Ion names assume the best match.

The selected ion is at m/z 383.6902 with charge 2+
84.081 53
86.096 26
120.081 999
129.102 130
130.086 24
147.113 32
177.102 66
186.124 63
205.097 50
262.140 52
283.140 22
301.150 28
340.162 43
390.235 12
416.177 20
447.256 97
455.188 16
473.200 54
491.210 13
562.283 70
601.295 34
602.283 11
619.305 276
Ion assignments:
y1	147.113
y2	262.140
y3	390.235
y4	447.256
y5	562.283
y6	619.305
b2	205.097
y1-H2O	129.102
y1-NH3	130.086
y6-H2O	601.295
y6-NH3	602.283
y6-H2O++	301.150
a2	177.102
int. GK	186.124
int. DGKD	416.177
K-NH3 immonium	84.081
F immonium	120.081
Match: FGDGKDK (prob. 0.99)
Modifications: none; Precursor error: +0.2 ppm; Explained intensity: 92%; Bond coverage: 6 of 6; Measured neutral mass: 765.366 Da; Residues the ladder does not order: none

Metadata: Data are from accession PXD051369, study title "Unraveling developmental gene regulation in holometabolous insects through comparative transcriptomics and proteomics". Taxonomy: Bombyx mori. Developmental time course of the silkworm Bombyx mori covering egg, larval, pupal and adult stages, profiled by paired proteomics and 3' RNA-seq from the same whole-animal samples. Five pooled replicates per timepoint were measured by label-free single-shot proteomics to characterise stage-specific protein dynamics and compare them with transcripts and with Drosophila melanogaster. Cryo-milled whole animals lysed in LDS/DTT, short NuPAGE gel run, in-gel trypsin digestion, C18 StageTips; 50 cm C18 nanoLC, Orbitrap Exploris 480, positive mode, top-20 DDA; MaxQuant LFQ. Sample conditions: material: whole animal; time: egg, freshly laid (white); stage: egg. Enzyme used for proteolysis: trypsin. Recorded with HCD fragmentation (instrument: Orbitrap Exploris 480).